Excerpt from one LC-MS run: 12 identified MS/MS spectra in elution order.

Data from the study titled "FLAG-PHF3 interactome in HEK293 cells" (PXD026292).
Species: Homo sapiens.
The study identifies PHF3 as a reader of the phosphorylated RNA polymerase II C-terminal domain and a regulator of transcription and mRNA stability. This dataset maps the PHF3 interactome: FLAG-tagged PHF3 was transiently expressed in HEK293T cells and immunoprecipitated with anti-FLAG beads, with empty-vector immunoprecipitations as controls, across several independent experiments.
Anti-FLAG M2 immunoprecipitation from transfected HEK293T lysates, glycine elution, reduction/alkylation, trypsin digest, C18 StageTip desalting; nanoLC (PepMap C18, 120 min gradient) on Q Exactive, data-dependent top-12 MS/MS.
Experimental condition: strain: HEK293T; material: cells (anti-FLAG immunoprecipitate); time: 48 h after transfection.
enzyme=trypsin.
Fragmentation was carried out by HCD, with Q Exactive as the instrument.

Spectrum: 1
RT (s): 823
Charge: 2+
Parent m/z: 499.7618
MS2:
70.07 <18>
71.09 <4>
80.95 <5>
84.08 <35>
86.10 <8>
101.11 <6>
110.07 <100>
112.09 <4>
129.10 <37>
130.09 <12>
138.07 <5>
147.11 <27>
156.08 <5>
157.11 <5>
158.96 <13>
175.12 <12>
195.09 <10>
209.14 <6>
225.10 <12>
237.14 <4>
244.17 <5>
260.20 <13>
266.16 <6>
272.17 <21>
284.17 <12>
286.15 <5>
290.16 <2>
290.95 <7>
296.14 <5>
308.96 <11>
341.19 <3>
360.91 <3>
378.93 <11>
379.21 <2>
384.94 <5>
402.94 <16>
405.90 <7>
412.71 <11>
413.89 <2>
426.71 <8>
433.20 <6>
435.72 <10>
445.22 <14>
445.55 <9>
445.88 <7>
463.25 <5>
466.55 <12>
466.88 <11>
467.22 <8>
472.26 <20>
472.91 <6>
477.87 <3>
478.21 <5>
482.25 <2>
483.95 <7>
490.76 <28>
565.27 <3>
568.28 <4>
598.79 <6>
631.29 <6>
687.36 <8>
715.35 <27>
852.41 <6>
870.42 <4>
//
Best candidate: REPQGFHK
ID confidence: strong, 95%
Precursor mass error: -0.3 ppm
Order not fixed by the main ion series: R1-E2, P3-G5
Peak assignments: 70.07 (imm. P) | 84.08 (imm. K-NH3) | 101.11 (imm. K) | 110.07 (imm. H) | 112.09 (imm. R-NH3) | 129.10 (y1-H2O) | 130.09 (y1-NH3) | 147.11 (y1) | 266.16 (y2-H2O) | 284.17 (y2) | 286.15 (b2) | 412.71 (y7-H2O^2) | 426.71 (b7^2) | 490.76 (precursor-H2O^2) | 568.28 (b5) | 687.36 (a6) | 715.35 (b6) | 852.41 (b7)

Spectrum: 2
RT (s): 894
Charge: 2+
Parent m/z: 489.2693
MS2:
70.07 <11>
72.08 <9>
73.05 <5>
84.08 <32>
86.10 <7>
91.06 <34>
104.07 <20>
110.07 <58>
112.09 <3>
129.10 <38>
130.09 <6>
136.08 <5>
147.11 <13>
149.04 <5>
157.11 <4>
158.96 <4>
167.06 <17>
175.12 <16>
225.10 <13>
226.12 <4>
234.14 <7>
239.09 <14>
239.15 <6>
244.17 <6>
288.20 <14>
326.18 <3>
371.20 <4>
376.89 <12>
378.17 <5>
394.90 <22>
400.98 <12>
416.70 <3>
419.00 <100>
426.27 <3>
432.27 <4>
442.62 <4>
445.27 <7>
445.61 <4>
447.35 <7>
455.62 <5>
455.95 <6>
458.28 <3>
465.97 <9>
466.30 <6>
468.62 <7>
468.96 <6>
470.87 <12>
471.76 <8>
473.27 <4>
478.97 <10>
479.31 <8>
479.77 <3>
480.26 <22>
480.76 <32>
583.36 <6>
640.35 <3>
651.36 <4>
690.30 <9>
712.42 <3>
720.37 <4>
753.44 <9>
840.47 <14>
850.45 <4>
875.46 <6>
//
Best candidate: HSLQVHTR
ID confidence: strong, 95%
Precursor mass error: +3.9 ppm
Order not fixed by the main ion series: Q4-T7
Peak assignments: 72.08 (imm. V) | 86.10 (imm. L/I) | 110.07 (imm. H) | 112.09 (imm. R-NH3) | 157.11 (y1-H2O) | 175.12 (y1) | 225.10 (b2) | 480.26 (precursor-H2O^2) | 480.76 (precursor-NH3^2) | 640.35 (y5) | 753.44 (y6) | 840.47 (y7)

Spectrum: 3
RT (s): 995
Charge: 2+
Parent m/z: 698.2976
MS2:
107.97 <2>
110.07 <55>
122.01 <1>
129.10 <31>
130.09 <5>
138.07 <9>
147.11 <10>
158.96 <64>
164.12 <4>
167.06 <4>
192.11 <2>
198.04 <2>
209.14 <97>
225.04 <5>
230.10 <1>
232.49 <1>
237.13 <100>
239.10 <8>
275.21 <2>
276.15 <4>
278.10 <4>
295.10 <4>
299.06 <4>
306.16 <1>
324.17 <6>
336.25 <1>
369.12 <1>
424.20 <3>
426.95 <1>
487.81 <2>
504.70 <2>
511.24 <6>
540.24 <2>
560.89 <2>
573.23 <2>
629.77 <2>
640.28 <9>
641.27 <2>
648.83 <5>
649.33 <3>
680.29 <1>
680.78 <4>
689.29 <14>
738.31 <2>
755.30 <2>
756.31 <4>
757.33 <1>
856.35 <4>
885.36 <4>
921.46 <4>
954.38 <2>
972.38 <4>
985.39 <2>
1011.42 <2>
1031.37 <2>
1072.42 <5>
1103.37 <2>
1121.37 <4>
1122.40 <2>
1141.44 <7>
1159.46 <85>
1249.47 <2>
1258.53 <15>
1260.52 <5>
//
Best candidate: HVSSETDESC(mmts)KK
ID confidence: very strong, 99%
Precursor mass error: +0.0 ppm
Order not fixed by the main ion series: none
Peak assignments: 110.07 (imm. H) | 129.10 (y1-H2O) | 130.09 (y1-NH3) | 147.11 (y1) | 209.14 (a2) | 237.13 (b2) | 275.21 (y2) | 278.10 (int(C(mmts)K)) | 306.16 (b3-H2O) | 324.17 (b3) | 424.20 (y3) | 511.24 (y4) | 540.24 (b5) | 629.77 (y11^2) | 640.28 (y5) | 689.29 (precursor-H2O^2) | 738.31 (b7-H2O) | 755.30 (y6) | 756.31 (b7) | 856.35 (y7) | 885.36 (b8) | 954.38 (b9-H2O) | 972.38 (b9) | 985.39 (y8) | 1072.42 (y9) | 1103.37 (b10-H2O) | 1121.37 (b10) | 1141.44 (y10-H2O) | 1159.46 (y10) | 1249.47 (b11) | 1258.53 (y11)

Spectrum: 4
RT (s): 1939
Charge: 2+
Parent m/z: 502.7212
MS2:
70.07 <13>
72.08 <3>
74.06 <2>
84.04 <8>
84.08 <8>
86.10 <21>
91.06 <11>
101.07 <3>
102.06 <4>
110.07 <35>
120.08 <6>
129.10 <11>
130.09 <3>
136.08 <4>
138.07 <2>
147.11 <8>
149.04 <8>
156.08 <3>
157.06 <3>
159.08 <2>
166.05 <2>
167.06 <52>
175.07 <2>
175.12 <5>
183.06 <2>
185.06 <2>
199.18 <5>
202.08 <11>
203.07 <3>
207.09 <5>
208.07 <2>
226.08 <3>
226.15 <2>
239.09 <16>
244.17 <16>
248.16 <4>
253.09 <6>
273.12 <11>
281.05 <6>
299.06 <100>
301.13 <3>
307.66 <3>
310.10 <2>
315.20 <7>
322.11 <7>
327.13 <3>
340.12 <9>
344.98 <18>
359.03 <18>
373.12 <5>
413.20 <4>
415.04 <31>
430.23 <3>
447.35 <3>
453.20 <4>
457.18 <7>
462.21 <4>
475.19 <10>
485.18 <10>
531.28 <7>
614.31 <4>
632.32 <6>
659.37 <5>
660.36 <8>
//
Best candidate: (pyro)-QNM(ox)TTDAPK
ID confidence: very strong, 99%
Precursor mass error: -0.2 ppm
Order not fixed by the main ion series: Q1-N2
Peak assignments: 70.07 (imm. P) | 74.06 (imm. T) | 84.04 (a1) | 84.08 (imm. K-NH3) | 101.07 (imm. Q) | 129.10 (y1-H2O) | 130.09 (y1-NH3) | 147.11 (y1) | 208.07 (b2-H2O) | 226.08 (b2) | 226.15 (y2-H2O) | 244.17 (y2) | 307.66 (y6-H2O^2) | 315.20 (y3) | 373.12 (b3) | 413.20 (y4-NH3) | 430.23 (y4) | 531.28 (y5) | 614.31 (y6-H2O) | 632.32 (y6)

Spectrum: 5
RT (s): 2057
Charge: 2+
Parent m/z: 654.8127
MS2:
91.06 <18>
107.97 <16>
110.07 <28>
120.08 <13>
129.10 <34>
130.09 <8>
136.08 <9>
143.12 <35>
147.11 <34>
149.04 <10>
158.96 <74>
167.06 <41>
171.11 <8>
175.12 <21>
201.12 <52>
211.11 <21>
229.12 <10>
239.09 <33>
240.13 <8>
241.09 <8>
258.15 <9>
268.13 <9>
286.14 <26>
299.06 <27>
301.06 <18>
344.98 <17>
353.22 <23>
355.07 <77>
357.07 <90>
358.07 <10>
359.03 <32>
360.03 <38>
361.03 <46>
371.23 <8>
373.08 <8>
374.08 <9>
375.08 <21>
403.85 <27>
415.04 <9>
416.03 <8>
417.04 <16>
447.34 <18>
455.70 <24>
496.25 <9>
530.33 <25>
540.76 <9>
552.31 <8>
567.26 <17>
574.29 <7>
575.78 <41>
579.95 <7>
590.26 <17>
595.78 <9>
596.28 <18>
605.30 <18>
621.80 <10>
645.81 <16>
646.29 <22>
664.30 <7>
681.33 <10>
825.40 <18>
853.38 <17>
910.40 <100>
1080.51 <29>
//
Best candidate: EVGIGGDQGPHDK
ID confidence: very strong, 99%
Precursor mass error: +0.2 ppm
Order not fixed by the main ion series: E1-V2, G6-D7, Q8-G9, P10-D12
Peak assignments: 110.07 (imm. H) | 129.10 (y1-H2O) | 130.09 (y1-NH3) | 147.11 (y1) | 201.12 (a2) | 211.11 (b2-H2O) | 229.12 (b2) | 258.15 (a3) | 268.13 (b3-H2O) | 286.14 (b3) | 455.70 (y9^2) | 496.25 (y4) | 540.76 (y11^2) | 645.81 (precursor-H2O^2) | 646.29 (precursor-NH3^2) | 664.30 (y6-NH3) | 681.33 (y6) | 853.38 (y8) | 910.40 (y9) | 1080.51 (y11)

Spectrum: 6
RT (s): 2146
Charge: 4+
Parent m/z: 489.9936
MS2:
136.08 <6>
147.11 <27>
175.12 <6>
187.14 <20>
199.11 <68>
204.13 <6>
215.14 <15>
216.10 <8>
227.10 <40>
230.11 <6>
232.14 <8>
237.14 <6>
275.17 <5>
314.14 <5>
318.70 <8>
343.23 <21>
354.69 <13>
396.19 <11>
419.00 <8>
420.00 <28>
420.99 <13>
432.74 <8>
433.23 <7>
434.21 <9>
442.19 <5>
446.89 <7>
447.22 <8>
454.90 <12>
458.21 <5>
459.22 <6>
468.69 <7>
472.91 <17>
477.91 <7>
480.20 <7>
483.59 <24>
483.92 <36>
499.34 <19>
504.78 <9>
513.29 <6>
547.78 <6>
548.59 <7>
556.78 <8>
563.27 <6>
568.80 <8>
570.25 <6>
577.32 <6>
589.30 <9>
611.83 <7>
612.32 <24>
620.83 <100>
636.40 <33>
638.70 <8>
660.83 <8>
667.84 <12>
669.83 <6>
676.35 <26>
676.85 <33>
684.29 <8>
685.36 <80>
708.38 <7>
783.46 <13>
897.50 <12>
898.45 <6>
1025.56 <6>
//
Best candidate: TLVHSSSDGHIDPQHAAGK
ID confidence: strong, 90%
Precursor mass error: +0.2 ppm
Order not fixed by the main ion series: T1-L2, H4-D12, P13-A16
Peak assignments: 147.11 (y1) | 187.14 (a2) | 204.13 (y2) | 215.14 (b2) | 275.17 (y3) | 354.69 (y7^2) | 548.59 (y16^3) | 556.78 (y11-H2O^2) | 708.38 (y7)

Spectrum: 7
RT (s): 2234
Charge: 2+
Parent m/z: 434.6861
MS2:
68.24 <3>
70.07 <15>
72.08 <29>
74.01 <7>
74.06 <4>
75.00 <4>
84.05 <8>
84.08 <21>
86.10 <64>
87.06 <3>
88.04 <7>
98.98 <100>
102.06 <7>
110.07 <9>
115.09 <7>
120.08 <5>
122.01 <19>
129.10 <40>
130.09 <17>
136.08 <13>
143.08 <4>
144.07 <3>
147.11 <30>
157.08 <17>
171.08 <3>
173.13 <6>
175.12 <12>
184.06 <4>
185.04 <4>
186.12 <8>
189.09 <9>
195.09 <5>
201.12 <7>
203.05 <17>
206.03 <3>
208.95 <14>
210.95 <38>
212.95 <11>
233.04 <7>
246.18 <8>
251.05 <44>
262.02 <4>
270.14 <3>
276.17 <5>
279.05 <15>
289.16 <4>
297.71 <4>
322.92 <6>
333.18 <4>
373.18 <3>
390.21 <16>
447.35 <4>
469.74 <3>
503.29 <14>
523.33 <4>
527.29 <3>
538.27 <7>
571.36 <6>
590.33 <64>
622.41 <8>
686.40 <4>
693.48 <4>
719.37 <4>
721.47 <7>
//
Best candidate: C(mmts)ESLNTR
ID confidence: very strong, 99%
Precursor mass error: -0.3 ppm
Order not fixed by the main ion series: none
Peak assignments: 74.06 (imm. T) | 84.05 (imm. E-H2O) | 86.10 (imm. L/I) | 87.06 (imm. N) | 102.06 (imm. E) | 122.01 (a1) | 175.12 (y1) | 251.05 (a2) | 276.17 (y2) | 279.05 (b2) | 373.18 (y3-NH3) | 390.21 (y3) | 503.29 (y4) | 590.33 (y5) | 719.37 (y6)

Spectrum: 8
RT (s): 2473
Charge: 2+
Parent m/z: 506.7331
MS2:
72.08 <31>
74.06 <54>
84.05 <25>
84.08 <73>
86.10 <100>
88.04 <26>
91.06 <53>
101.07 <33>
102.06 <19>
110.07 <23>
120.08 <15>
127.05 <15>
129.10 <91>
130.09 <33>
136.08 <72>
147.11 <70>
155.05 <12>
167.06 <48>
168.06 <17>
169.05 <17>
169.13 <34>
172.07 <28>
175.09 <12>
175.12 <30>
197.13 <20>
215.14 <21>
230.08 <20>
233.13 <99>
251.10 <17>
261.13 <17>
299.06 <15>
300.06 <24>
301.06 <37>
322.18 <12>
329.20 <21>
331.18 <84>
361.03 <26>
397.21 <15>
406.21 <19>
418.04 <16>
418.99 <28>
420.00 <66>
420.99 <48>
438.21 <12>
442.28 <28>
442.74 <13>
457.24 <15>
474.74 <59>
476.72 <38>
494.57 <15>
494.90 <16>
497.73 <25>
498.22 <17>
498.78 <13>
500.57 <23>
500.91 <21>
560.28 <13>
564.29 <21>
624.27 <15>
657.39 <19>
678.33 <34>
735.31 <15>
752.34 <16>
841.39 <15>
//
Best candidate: GNYNQNFR
ID confidence: strong, 90%
Precursor mass error: -0.6 ppm
Order not fixed by the main ion series: G1-N2, Q5-N6
Peak assignments: 84.05 (imm. Q-NH3) | 101.07 (imm. Q) | 120.08 (imm. F) | 136.08 (imm. Y) | 155.05 (b2-NH3) | 172.07 (b2) | 175.12 (y1) | 322.18 (y2) | 497.73 (precursor-H2O^2) | 498.22 (precursor-NH3^2) | 564.29 (y4) | 678.33 (y5) | 841.39 (y6)

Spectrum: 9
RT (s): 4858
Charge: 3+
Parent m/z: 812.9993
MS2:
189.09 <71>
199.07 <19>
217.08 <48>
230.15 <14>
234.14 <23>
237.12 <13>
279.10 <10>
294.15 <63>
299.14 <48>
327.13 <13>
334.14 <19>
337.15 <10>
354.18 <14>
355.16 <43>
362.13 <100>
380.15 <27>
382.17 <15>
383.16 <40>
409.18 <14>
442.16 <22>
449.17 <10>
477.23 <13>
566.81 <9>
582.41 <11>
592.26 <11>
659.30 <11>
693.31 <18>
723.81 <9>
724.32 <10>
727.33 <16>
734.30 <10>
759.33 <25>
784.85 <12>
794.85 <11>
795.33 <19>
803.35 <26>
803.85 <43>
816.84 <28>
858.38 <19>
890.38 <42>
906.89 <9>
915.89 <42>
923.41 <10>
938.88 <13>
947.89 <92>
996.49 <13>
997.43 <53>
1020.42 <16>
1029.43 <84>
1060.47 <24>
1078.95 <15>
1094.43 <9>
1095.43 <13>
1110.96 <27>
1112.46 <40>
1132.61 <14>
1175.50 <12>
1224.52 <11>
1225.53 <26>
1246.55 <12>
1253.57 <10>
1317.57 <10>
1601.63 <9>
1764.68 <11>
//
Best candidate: DTYYDFDAEAADHKQEEDM(ox)K
ID confidence: very strong, 99%
Precursor mass error: +2.5 ppm
Order not fixed by the main ion series: D1-T2, Q15-E17, M19-K20
Peak assignments: 189.09 (a2) | 199.07 (b2-H2O) | 217.08 (b2) | 230.15 (y2-CH4SO) | 279.10 (int(YD)) | 294.15 (y2) | 299.14 (int(YY-CO)) | 327.13 (int(YY)) | 334.14 (int(FDA)) | 362.13 (b3-H2O) | 380.15 (b3) | 409.18 (y3) | 442.16 (int(YYD)) | 449.17 (int(DFDA)) | 659.30 (y11^2) | 723.81 (y12^2) | 727.33 (y13-CH4SO^2) | 759.33 (y13^2) | 784.85 (y14-CH4SO^2) | 795.33 (y6) | 816.84 (y14^2) | 858.38 (y15-CH4SO^2) | 890.38 (y15^2) | 915.89 (y16-CH4SO^2) | 923.41 (y7) | 938.88 (y16-H2O^2) | 947.89 (y16^2) | 997.43 (y17-CH4SO^2) | 1020.42 (y17-H2O^2) | 1029.43 (y17^2) | 1060.47 (y8) | 1078.95 (y18-CH4SO^2) | 1110.96 (y18^2) | 1175.50 (y9) | 1246.55 (y10) | 1253.57 (y11-CH4SO) | 1317.57 (y11)

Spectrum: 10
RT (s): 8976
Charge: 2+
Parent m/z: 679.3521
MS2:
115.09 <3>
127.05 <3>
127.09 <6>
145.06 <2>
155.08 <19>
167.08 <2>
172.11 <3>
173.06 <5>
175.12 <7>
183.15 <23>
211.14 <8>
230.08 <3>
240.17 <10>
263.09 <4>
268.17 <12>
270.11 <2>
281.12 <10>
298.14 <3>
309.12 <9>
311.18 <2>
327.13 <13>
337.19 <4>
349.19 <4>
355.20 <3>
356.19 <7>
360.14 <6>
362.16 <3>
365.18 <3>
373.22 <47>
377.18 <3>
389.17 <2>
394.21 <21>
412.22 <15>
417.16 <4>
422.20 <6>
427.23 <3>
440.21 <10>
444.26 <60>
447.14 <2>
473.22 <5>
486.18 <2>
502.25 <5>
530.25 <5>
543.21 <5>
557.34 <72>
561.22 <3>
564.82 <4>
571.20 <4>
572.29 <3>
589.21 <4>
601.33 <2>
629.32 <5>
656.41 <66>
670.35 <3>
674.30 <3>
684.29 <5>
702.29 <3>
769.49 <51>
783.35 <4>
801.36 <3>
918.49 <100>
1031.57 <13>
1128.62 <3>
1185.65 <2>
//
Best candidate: GDGPIC(mmts)LVLAPTR
ID confidence: very strong, 99%
Precursor mass error: +0.2 ppm
Order not fixed by the main ion series: G1-D2, P11-T12
Peak assignments: 127.09 (int(GP-CO)) | 145.06 (a2) | 155.08 (int(GP)) | 173.06 (b2) | 175.12 (y1) | 183.15 (int(PI-CO)) | 211.14 (int(PI)) | 230.08 (b3) | 263.09 (int(IC(mmts))) | 268.17 (int(GPI)) | 270.11 (int(DGP)) | 309.12 (b4-H2O) | 327.13 (b4) | 356.19 (y3-NH3) | 360.14 (int(PIC(mmts))) | 362.16 (int(C(mmts)LV)) | 373.22 (y3) | 412.22 (a5) | 417.16 (int(GPIC(mmts))) | 422.20 (b5-H2O) | 427.23 (y4-NH3) | 440.21 (b5) | 444.26 (y4) | 473.22 (int(PIC(mmts)L)) | 557.34 (y5) | 561.22 (a6) | 564.82 (y10^2) | 571.20 (b6-H2O) | 572.29 (int(PIC(mmts)LV)) | 589.21 (b6) | 656.41 (y6) | 670.35 (precursor-H2O^2) | 674.30 (a7) | 684.29 (b7-H2O) | 702.29 (b7) | 769.49 (y7) | 783.35 (b8-H2O) | 801.36 (b8) | 918.49 (y8) | 1031.57 (y9) | 1128.62 (y10) | 1185.65 (y11)

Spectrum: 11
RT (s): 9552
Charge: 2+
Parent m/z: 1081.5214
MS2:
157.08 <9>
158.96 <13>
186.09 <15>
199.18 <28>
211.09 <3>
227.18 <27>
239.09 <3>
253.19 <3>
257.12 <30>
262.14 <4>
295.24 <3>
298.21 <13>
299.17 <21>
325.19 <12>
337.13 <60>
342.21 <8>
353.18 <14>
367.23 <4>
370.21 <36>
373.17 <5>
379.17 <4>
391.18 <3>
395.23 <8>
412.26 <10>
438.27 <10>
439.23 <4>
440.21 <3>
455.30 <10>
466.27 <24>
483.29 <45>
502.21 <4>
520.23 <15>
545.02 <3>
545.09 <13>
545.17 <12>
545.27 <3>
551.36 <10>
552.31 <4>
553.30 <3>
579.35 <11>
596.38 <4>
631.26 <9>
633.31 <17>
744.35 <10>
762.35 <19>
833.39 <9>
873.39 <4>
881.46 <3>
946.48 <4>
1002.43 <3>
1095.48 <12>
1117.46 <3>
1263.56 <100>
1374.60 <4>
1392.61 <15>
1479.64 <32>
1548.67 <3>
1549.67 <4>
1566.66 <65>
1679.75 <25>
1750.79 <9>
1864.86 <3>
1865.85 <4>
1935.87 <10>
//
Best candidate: IIANALSSEPAC(mmts)LAEIEEDK
ID confidence: very strong, 99%
Precursor mass error: -0.0 ppm
Order not fixed by the main ion series: P10-A11, D19-K20
Peak assignments: 186.09 (int(AN)) | 199.18 (a2) | 227.18 (b2) | 257.12 (int(ANA)) | 262.14 (y2) | 298.21 (b3) | 299.17 (int(IAN)) | 370.21 (int(IANA)) | 373.17 (y3-H2O) | 391.18 (y3) | 395.23 (b4-NH3) | 412.26 (b4) | 455.30 (a5) | 466.27 (b5-NH3) | 483.29 (b5) | 502.21 (y4-H2O) | 520.23 (y4) | 579.35 (b6-NH3) | 596.38 (b6) | 631.26 (int(PAC(mmts)LAE)) | 633.31 (y5) | 744.35 (y6-H2O) | 762.35 (y6) | 833.39 (y7) | 881.46 (b9-H2O) | 946.48 (y8) | 1095.48 (y9) | 1263.56 (y11) | 1374.60 (y12-H2O) | 1392.61 (y12) | 1479.64 (y13) | 1548.67 (y14-H2O) | 1549.67 (y14-H2O iso1) | 1566.66 (y14) | 1679.75 (y15) | 1750.79 (y16) | 1864.86 (y17) | 1865.85 (y17 iso1) | 1935.87 (y18)

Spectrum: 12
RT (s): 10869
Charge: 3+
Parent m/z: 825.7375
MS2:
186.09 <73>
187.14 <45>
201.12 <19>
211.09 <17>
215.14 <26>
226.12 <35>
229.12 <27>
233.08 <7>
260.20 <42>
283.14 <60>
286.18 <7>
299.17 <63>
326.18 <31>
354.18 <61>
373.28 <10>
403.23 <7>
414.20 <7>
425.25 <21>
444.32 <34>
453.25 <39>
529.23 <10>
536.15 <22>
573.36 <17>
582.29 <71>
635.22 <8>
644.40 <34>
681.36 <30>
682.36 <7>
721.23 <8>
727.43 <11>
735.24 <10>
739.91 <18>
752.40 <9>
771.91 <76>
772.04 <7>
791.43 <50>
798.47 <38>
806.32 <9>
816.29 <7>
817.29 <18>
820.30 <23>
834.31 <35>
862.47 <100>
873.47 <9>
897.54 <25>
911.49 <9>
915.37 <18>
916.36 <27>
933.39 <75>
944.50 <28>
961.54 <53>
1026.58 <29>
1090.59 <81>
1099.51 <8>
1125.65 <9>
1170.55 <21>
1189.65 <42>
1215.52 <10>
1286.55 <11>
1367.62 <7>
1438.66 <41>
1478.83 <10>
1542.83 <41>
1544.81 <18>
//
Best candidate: NAIDDGC(mmts)VVPGAGAVEVAM(ox)AEALIK
ID confidence: very strong, 99%
Precursor mass error: +2.1 ppm
Order not fixed by the main ion series: N1-A2, G6-C7, P10-G13, I24-K25
Peak assignments: 186.09 (b2) | 187.14 (y3^2) | 201.12 (int(ID-CO)) | 226.12 (int(PGA)) | 229.12 (int(ID)) | 260.20 (y2) | 283.14 (int(PGAG)) | 299.17 (b3) | 354.18 (int(PGAGA)) | 373.28 (y3) | 414.20 (b4) | 444.32 (y4) | 453.25 (int(PGAGAV)) | 529.23 (b5) | 573.36 (y5) | 644.40 (y6) | 727.43 (y7-CH4SO) | 735.24 (b7) | 739.91 (y16-CH4SO^2) | 771.91 (y16^2) | 791.43 (y7) | 798.47 (y8-CH4SO) | 806.32 (a8) | 817.29 (b8-NH3) | 834.31 (b8) | 862.47 (y8) | 897.54 (y9-CH4SO) | 915.37 (b9-H2O) | 916.36 (b9-NH3) | 933.39 (b9) | 944.50 (y9-NH3) | 961.54 (y9) | 1026.58 (y10-CH4SO) | 1090.59 (y10) | 1125.65 (y11-CH4SO) | 1189.65 (y11) | 1215.52 (b13) | 1286.55 (b14) | 1367.62 (b15-H2O) | 1478.83 (y16-CH4SO) | 1542.83 (y16)